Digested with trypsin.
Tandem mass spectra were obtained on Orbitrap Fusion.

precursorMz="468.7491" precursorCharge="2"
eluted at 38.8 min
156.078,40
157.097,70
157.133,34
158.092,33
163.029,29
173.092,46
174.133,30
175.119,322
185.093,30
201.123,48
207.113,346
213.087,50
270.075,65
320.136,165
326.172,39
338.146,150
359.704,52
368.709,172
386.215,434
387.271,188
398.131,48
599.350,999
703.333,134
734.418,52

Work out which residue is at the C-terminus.
R, that is, arginine.

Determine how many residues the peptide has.
8 residues in total.

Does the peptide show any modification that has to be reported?
No.

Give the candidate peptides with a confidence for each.
#1 AEHPDLVR 99%

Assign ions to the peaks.
y5	599.350
y1	175.119
y3	387.271
y6(2+)	368.709
b3-18	320.136
b3	338.146
y6-18(2+)	359.704
internal-PD	213.087
a2	173.092
internal-PDL	326.172
y1-17	158.092
internal-PD-28	185.093

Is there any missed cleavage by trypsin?
No site was missed.

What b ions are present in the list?
b3.

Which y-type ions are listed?
y1, y3, y5 and y6.

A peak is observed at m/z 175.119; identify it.
Ion: y1. m/z: 175.119. Corresponds to the last residue (R), charge 1+.